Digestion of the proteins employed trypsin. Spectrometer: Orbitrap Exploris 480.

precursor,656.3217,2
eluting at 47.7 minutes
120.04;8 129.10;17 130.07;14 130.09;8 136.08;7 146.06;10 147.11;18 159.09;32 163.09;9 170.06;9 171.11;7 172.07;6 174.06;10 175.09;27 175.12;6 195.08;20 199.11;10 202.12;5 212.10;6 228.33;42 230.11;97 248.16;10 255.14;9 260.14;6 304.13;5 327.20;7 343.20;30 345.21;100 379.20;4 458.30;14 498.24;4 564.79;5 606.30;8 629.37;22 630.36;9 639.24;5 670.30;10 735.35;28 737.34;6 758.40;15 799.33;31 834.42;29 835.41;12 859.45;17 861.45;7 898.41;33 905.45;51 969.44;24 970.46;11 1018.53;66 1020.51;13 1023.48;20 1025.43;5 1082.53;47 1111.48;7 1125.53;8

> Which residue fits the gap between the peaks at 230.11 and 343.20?
Taking the difference yields 113.09, in agreement with leucine or isoleucine (L/I), residue mass 113.08.

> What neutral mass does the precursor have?
First m/z − 1.00728, then × 2: 1310.629 Da.

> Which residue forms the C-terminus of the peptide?
Arginine [R].

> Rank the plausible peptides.
* TQLAVEYM(ox)NAR 0.99

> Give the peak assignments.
{"175.12": "y1 +R", "670.30": "y5", "799.33": "y6 +E", "898.41": "y7 +V", "969.44": "y8 +A", "1082.53": "y9 +L", "230.11": "b2 +TQ", "343.20": "b3 +L", "606.30": "y5-CH4SO", "735.35": "y6-CH4SO", "905.45": "y8-CH4SO", "1018.53": "y9-CH4SO", "212.10": "b2-H2O", "202.12": "a2", "136.08": "imm. Y"}

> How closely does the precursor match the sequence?
We calculate m/z 656.3217, so the error is 0.0 ppm.

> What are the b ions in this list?
b2 and b3.

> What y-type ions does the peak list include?
y1, y5, y6, y7, y8 and y9.